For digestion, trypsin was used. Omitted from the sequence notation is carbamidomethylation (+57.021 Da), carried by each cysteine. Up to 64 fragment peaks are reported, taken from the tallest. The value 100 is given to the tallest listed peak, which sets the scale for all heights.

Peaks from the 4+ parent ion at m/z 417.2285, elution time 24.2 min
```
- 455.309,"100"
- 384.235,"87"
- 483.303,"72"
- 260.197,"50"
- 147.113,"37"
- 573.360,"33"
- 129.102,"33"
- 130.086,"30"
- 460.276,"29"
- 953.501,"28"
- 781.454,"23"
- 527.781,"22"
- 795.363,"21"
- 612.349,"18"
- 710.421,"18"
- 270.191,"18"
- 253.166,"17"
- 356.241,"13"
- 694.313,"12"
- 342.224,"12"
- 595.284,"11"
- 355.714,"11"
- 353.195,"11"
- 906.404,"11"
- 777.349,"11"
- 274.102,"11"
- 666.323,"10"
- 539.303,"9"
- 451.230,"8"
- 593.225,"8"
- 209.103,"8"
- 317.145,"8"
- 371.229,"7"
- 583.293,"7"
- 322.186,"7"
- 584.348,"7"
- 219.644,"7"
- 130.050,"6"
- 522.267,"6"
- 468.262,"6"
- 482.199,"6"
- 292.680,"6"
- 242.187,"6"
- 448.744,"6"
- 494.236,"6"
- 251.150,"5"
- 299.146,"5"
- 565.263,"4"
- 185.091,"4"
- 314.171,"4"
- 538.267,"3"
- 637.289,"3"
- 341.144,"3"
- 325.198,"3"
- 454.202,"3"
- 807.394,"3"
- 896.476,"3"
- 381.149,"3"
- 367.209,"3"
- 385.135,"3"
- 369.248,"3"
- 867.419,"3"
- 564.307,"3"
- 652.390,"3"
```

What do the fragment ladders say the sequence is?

The precursor at m/z 417.2285, charge 4+, has a neutral mass of 1664.885 Da.

y fragments, read from the C-terminus, starting with one water and one proton (19.018):
y1 147.113: +128.095 = K
y2 260.197: +113.084 = L/I
y4 460.276: +200.079 = a gap that fits A + E (order open)
y5 573.360: +113.084 = L/I
y6 710.421: +137.061 = H
y7 781.454: +71.033 = A
y8 896.476: +115.022 = D
y9 953.501: +57.025 = G
From the final y ion to the whole peptide (MH+): 712.39 = residues not identified by this step

The b ions, taken from the N-terminus, build up from a proton (1.007):
b2 270.191: +269.184 = a gap that fits L/I + R (order open)
b3 384.235: +114.044 = N
b4 483.303: +99.068 = V
b5 612.349: +129.046 = E

Across the two ladders, b 612.349 to the complement of y 953.501: 101.05 = T

From these steps alone: <gap 269.184>NVETGDAHL<gap 200.079>LK. L = Leu or Ile.

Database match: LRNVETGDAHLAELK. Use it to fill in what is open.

LR accounts for the 269.184 gap (calc. 269.185).
AE accounts for the 200.079 gap (calc. 200.080).
The whole peptide comes to 1664.885 Da, against 1664.885 measured.

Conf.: 99%
Explained peaks:
129.102: y1-H2O
130.086: y1-NH3
147.113: y1
209.103: internal AH
242.187: y2-H2O
251.150: internal HL
253.166: b2-NH3
260.197: y2
270.191: b2
274.102: internal TGD
314.171: internal LAE
322.186: internal AHL
355.714: y6(2+)
356.241: a3
367.209: b3-NH3
371.229: y3-H2O
381.149: internal GDAH
384.235: b3
448.744: y8(2+)
451.230: internal HLAE
455.309: a4
460.276: y4
483.303: b4
527.781: y10(2+)
538.267: b10-H2O(2+)
573.360: y5
583.293: y11-H2O(2+)
584.348: a5
612.349: b5
710.421: y6
781.454: y7
867.419: b8-H2O
896.476: y8
953.501: y9